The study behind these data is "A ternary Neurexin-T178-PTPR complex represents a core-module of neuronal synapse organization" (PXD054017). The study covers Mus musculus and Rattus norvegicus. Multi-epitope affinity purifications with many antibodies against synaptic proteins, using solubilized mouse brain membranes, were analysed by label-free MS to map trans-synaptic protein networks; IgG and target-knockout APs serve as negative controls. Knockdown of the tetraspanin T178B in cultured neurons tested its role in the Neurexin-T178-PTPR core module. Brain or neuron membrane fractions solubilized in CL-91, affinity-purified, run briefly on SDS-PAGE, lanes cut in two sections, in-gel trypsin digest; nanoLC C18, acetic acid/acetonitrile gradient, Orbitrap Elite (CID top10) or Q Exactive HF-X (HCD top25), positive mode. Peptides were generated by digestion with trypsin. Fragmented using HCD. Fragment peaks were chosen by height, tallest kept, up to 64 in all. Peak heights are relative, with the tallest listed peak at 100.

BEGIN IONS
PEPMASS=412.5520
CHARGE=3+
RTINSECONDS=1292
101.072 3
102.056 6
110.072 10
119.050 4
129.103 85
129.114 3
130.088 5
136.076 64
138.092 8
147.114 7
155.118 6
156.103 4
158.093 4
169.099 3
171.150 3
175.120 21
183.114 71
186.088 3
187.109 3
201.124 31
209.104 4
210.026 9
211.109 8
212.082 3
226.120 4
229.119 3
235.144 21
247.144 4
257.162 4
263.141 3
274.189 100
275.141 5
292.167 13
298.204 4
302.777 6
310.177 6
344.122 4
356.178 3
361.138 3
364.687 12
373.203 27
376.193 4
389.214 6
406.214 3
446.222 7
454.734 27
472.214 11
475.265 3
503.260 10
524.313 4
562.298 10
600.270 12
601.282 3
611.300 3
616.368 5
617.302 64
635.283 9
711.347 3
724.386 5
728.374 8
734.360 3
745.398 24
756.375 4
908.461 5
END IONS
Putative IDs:
#1 EVVYKNNDVR (99%)
Molecular formula: C53H86N16O18; Calculated mass: 1234.6306 Da; Matched intensity: 61%; Bond coverage: 8 of 9; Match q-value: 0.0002; Residues the ladder does not order: E1-V2
Identified fragments: 274.189 -> y2, 136.076 -> immonium Y, 617.302 -> y5, 201.124 -> a2, 454.734 -> y7^2, 373.203 -> y6^2, 745.398 -> y6, 235.144 -> internal VY-CO, 175.120 -> y1, 292.167 -> internal YK, 364.687 -> y6-NH3^2, 600.270 -> y5-NH3, 472.214 -> internal KNND, 503.260 -> y4, 211.109 -> b2-H2O, 728.374 -> y6-NH3, 446.222 -> y7-NH3^2, 102.056 -> a1, 389.214 -> y3, 310.177 -> b5^2, 908.461 -> y7, 158.093 -> y1-NH3, 257.162 -> y2-NH3, 344.122 -> internal NND, 129.114 -> immonium R, 263.141 -> internal VY, 229.119 -> b2